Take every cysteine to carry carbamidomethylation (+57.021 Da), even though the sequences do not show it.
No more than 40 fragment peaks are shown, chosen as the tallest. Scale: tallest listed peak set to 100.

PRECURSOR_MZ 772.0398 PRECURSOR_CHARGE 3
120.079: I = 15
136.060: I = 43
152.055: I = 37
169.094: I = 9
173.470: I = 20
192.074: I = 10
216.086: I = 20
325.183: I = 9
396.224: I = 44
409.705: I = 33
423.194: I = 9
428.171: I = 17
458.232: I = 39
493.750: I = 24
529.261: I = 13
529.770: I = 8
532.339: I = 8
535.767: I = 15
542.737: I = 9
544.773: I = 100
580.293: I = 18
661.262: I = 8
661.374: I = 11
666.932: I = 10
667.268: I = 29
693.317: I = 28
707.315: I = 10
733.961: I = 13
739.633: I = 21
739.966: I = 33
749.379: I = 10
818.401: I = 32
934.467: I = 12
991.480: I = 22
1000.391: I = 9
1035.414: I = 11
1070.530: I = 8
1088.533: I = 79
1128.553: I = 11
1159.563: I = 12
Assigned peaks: -
Interpretation: none found

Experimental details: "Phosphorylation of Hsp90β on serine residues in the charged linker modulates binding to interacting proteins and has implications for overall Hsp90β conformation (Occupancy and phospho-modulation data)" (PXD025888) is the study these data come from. Organism: Homo sapiens. Recorded on Orbitrap Fusion.